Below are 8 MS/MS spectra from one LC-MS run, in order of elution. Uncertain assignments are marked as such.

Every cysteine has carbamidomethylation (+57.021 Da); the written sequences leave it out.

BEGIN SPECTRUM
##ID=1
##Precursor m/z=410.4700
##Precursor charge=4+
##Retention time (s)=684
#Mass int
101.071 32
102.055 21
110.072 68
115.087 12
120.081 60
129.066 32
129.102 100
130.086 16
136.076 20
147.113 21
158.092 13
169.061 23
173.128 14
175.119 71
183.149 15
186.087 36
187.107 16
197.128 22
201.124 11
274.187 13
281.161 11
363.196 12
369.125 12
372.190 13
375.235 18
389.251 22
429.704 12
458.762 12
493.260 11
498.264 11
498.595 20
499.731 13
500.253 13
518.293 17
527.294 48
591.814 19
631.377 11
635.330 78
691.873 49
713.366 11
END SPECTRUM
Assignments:
- 101.07: a2+
- 102.06: immonium E
- 110.07: immonium H
- 129.07: b2+
- 158.09: y1-NH3+
- 173.13: internal-LS-CO
- 175.12: y1+
- 186.09: internal-GQ
- 201.12: internal-LS
- 389.25: y3+
- 458.76: y7++
- 518.29: y4+
- 527.29: y8++
- 591.81: y9++
- 631.38: y5+
- 635.33: y10++
- 691.87: y11++
Peptide candidates:
  AGQLSEHRELETLR | almost certain
Precursor mass error: +1.4 ppm | Intensity explained: 54% | Bond coverage: 10 of 13 | Order not shown by the fragments: A1-G2, R8-E9, T12-L13

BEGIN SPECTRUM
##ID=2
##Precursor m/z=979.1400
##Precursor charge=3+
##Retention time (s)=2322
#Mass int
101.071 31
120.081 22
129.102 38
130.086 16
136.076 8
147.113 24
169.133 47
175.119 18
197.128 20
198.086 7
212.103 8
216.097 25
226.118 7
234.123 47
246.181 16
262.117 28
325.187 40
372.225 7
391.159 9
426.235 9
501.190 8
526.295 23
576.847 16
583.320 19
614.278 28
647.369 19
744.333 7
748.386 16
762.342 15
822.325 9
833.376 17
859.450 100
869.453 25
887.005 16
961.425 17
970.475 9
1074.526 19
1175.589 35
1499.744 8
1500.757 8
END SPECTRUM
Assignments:
- 101.07: immonium Q
- 120.08: immonium F
- 129.10: y1-H2O+
- 130.09: y1-NH3+
- 147.11: y1+
- 169.13: internal-PV-CO
- 197.13: internal-PV
- 198.09: internal-QS-H2O
- 216.10: internal-QS
- 226.12: internal-QP
- 234.12: a2+
- 246.18: y2+
- 262.12: b2+
- 325.19: internal-PVQ
- 391.16: b3+
- 426.24: internal-TPVQ
- 501.19: internal-PDSSN
- 614.28: internal-PDSSNI
- 647.37: y6+
- 744.33: b6-H2O+
- 762.34: b6+
- 833.38: b7+
- 859.45: y8+
- 961.43: b8+
- 970.48: y9-NH3+
- 1074.53: y10+
- 1175.59: y11+
- 1499.74: y14+
- 1500.76: y14+ isotope
Peptide candidates:
  NFENKEAQSSQATPVQTSQPDSSNIVK via the M+1 peak | more likely than not
  NFENKEAQSSQATPVQ[Deamidated]TSQPDSSNIVK | less likely

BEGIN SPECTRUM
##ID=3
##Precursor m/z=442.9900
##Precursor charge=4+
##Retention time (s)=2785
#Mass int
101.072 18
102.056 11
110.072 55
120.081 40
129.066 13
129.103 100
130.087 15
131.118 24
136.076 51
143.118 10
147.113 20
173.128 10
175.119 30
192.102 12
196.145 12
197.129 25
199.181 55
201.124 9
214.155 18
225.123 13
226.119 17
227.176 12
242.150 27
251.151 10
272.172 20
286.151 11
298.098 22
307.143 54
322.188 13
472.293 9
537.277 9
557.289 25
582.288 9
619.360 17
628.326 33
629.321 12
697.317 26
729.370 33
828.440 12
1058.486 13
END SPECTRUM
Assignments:
- 101.07: immonium Q
- 110.07: immonium H
- 129.10: y1-H2O+
- 130.09: y1-NH3+
- 147.11: y1+
- 199.18: a2+
- 227.18: b2+
- 307.14: y2+
- 322.19: internal-ALH
- 557.29: y4+
- 628.33: y5+
- 729.37: y6+
- 828.44: y7+
- 1058.49: y9+
Peptide candidates:
  ILQINKDDVTALHCK via the M+1 peak | more likely than not
  ILQIN[Deamidated]KDDVTALHCK | less likely

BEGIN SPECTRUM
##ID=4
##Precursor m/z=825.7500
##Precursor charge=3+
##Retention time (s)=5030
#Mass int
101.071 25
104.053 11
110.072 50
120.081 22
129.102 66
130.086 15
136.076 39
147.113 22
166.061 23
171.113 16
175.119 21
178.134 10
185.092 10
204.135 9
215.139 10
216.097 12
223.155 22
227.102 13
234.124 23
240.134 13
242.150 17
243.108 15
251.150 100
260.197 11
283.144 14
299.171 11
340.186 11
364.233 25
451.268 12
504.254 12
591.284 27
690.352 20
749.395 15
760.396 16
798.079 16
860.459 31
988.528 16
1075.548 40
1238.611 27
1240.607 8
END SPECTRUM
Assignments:
- 101.07: immonium Q
- 104.05: immonium M
- 110.07: immonium H
- 129.10: y1-H2O+
- 130.09: y1-NH3+
- 136.08: immonium Y
- 147.11: y1+
- 223.16: a2+
- 251.15: b2+
- 260.20: y2+
- 364.23: b3+
- 451.27: b4+
- 690.35: y11++
- 749.40: b7+
Peptide candidates:
  LHISPSNMTNQNTNEYLEKIK via the M+1 peak | highly likely
Intensity explained: 49% | Bond coverage: 7 of 20 | Order not shown by the fragments: L1-H2, P5-N7, M8-N10, Q11-K19

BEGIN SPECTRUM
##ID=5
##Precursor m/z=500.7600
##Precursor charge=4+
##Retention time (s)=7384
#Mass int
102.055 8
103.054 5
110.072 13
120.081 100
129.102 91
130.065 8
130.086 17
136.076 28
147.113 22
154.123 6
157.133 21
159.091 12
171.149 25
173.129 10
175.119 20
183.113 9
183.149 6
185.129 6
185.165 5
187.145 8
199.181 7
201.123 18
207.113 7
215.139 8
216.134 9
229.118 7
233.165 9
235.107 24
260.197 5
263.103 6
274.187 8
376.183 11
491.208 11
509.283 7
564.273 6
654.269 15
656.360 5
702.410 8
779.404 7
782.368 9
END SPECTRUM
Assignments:
- 120.08: immonium F
- 129.10: y1-H2O+
- 130.09: y1-NH3+
- 136.08: immonium Y
- 147.11: y1+
- 201.12: a2+
- 229.12: b2+
- 376.18: b3+
- 491.21: y4+
- 654.27: y5+
- 782.37: y6+
Peptide candidates:
  IDFSKLTSLNVKYN[Deamidated]NDK | more likely than not
  IDFSKLTSLNVKYNN[Deamidated]DK | less likely

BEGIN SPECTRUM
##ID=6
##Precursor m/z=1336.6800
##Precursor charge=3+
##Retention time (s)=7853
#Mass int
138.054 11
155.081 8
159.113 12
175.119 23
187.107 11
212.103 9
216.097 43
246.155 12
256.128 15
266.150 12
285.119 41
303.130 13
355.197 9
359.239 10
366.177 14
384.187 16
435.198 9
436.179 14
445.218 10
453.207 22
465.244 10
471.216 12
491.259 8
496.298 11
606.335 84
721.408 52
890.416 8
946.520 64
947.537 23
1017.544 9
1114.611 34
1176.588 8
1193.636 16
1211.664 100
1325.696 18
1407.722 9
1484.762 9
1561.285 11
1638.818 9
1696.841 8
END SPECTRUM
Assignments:
- 155.08: internal-GP
- 159.11: internal-SV-CO
- 175.12: y1+
- 187.11: internal-SV
- 212.10: internal-PN
- 216.10: b2+
- 246.16: y2+
- 266.15: internal-PPA
- 285.12: b3-H2O+
- 303.13: b3+
- 359.24: y3+
- 366.18: internal-PGPN
- 384.19: b4-H2O+
- 465.24: y8-NH3++
- 471.22: b5-H2O+
- 491.26: internal-PPAPQ
- 496.30: y4+
- 606.34: y11++
- 721.41: y6+
- 946.52: y8+
- 1017.54: y9+
- 1114.61: y10+
- 1211.66: y11+
- 1325.70: y12+
- 1407.72: y26++
- 1484.76: y28++
- 1638.82: y32++
- 1696.84: y15+
Peptide candidates:
  SQSVSVSGPGPGPGPGLCPGPNVLLN[Deamidated]QQNPPAPQPQHLAR | less likely
  SQSVSVSGPGPGPGPGLCPGPNVLLNQQ[Deamidated]NPPAPQPQHLAR | less likely
  SQSVSVSGPGPGPGPGLCPGPNVLLNQ[Deamidated]QNPPAPQPQHLAR | less likely
  SQSVSVSGPGPGPGPGLCPGPNVLLNQQNPPAPQPQHLAR via the M+1 peak | less likely

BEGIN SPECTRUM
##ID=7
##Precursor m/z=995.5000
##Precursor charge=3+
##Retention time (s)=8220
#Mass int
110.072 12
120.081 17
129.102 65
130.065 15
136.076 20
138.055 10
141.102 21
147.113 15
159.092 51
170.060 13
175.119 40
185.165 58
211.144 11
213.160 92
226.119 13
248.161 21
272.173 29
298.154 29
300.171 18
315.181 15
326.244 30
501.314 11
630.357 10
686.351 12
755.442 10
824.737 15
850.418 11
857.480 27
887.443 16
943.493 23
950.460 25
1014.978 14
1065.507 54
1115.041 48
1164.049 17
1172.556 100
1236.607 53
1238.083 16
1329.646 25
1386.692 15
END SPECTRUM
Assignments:
- 159.09: immonium W
- 175.12: y1+
- 185.17: a2+
- 213.16: b2+
- 300.17: internal-LW
- 315.18: internal-WK
- 326.24: b3+
- 501.31: y4+
- 630.36: y5+
- 686.35: y11++
- 755.44: b6+
- 850.42: y14++
- 950.46: y16++
- 1014.98: y17++
- 1065.51: y18++
- 1115.04: y19++
- 1164.05: y20-NH3++
- 1172.56: y20++
- 1236.61: y21++
- 1329.65: y22++
Peptide candidates:
  VILWKDVTEAEQAEEQARQEEQVVR via the M+1 peak | highly likely
Intensity explained: 63% | Bond coverage: 13 of 24 | Order not shown by the fragments: V1-I2, A10-E11, Q12-E14, E15-E20, Q22-V24

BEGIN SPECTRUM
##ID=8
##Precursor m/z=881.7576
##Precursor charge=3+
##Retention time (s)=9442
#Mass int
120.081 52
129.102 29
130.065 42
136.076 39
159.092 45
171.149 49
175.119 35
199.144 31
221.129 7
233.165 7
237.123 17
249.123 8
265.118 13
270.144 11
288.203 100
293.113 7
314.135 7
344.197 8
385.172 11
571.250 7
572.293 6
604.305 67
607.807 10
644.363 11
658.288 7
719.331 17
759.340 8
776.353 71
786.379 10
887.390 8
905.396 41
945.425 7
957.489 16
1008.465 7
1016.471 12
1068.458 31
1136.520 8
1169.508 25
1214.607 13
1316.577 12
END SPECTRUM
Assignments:
- 120.08: immonium F
- 136.08: immonium Y
- 159.09: immonium W
- 171.15: a2+
- 175.12: y1+
- 199.14: b2+
- 221.13: internal-FT-CO
- 237.12: internal-TY-CO
- 249.12: internal-FT
- 265.12: internal-TY
- 288.20: y2+
- 293.11: internal-YE
- 314.14: internal-PTD
- 571.25: internal-PTDWA
- 572.29: b10++
- 604.31: y5+
- 607.81: b11++
- 644.36: b6+
- 719.33: y6+
- 776.35: y7+
- 887.39: y8-H2O+
- 905.40: y8+
- 957.49: b9+
- 1068.46: y9+
- 1169.51: y10+
- 1214.61: b11+
- 1316.58: y11+
Peptide candidates:
  VVTEKSPTDWALFTYEGN[Deamidated]SNDIR | highly likely
Precursor mass error: +0.4 ppm | Intensity explained: 82% | Bond coverage: 14 of 22 | Order not shown by the fragments: T3-S6, P7-D9, S19-D21

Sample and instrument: Material from Homo sapiens was analysed. The proteins were cleaved with trypsin. Ion dissociation was performed by HCD.